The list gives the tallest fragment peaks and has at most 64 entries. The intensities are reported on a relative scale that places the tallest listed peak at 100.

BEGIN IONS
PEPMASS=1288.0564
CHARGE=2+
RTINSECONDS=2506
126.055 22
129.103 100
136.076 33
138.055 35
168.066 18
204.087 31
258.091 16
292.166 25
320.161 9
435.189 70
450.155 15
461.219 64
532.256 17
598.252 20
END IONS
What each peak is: y4 (461.219); y5 (532.256); b2 (320.161); b3 (435.189); b4 (598.252); a1 (129.103); a2 (292.166); internal PC(cam) (258.091); immonium Y (136.076)
Leading candidate: (cam)-VYDYYETDEFAIAEYNAPC(cam)GK, probability 40%
Observed mass: 2574.098 Da

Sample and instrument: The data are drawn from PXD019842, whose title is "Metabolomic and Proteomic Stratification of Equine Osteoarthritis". The sample under study is from Equus caballus. Peptides were generated by digestion with trypsin. The instrument was Q Exactive.